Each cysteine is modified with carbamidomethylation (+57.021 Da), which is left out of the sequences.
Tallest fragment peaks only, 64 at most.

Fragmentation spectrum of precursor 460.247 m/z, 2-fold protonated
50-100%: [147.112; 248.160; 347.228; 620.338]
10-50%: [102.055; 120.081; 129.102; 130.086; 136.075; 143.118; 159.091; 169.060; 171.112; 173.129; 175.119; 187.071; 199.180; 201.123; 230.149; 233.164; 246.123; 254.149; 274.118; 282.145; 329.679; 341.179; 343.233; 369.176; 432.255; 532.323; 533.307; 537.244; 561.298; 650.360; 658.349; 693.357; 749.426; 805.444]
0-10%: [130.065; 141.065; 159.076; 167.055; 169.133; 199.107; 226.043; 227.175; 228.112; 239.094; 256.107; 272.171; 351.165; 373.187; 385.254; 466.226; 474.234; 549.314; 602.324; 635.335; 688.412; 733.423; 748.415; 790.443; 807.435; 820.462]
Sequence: EGISWVTK
Estimated confidence: very high
Molecular formula: C42H66N10O13 | Theoretical neutral mass: 918.4811 Da | Cleavages seen: 7 of 7 | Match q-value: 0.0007 | Precursor neutral mass: 918.479 Da
Assigned peaks: a(1)+ (102.06) | y(1)-H2O+ (129.10) | y(1)-NH3+ (130.09) | y(1)+ (147.11) | a(2)+ (159.08) | immonium W (159.09) | b(2)-H2O+ (169.06) | IS-CO internal (173.13) | b(2)+ (187.07) | IS internal (201.12) | y(2)-H2O+ (230.15) | SW-CO internal (246.12) | y(2)+ (248.16) | SW-H2O internal (256.11) | SW internal (274.12) | b(3)-H2O+ (282.15) | y(3)+ (347.23) | b(4)-H2O+ (369.18) | SWV internal (373.19) | SWVT internal (474.23) | y(4)+ (533.31) | y(5)-H2O+ (602.32) | y(5)+ (620.34) | y(6)+ (733.42) | y(7)+ (790.44)
Looks chimeric with: VAVTQVFR, 2+, precursor 460.27. Ions: b(2)+ (171.11) | y(1)+ (175.12) | y(4)+ (549.31) | y(5)+ (650.36) | y(6)+ (749.43) | y(7)+ (820.46)

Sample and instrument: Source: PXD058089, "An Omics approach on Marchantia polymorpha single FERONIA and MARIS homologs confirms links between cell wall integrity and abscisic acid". Sample organism: Marchantia polymorpha. Sample details: run type: fraction series; material: thallus with rhizoids; pooled conditions: Tak-1, Tak-2, Mpfer-1, Mpmri-1; extract: strong cation exchange fractionation; fraction: SCX fraction 7. Cleavage enzyme: trypsin. The spectra come from Q Exactive Plus, and fragmentation was by HCD.